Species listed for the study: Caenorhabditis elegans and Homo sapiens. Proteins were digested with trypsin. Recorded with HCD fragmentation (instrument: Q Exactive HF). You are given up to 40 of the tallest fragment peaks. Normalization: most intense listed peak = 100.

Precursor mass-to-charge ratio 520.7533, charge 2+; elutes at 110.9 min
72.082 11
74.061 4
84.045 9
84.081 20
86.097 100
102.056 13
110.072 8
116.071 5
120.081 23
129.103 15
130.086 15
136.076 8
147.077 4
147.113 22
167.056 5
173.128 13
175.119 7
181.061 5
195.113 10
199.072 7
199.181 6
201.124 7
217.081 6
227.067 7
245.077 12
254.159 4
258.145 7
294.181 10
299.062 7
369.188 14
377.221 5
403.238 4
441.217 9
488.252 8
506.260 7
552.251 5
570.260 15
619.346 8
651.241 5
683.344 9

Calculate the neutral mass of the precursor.
It comes to 1039.492 Da, via (m/z − 1.00728) × 2.

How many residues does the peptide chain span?
Length: 8 residues.

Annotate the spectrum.
147.113 = y1+, 294.181 = y2+, 441.217 = y3+, 570.260 = y4+, 683.344 = y5+, 245.077 = b2+, 129.103 = y1-H2O+, 130.086 = y1-NH3+, 377.221 = y3-CH4SO+, 506.260 = y4-CH4SO+, 552.251 = y4-H2O+, 619.346 = y5-CH4SO+, 227.067 = b2-H2O+, 102.056 = a1+, 217.081 = a2+, 84.045 = E-H2O immonium, 84.081 = K-NH3 immonium, 86.097 = L/I immonium, 120.081 = F immonium

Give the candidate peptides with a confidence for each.
EDLLEM(ox)FK - 99%

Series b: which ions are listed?
b2.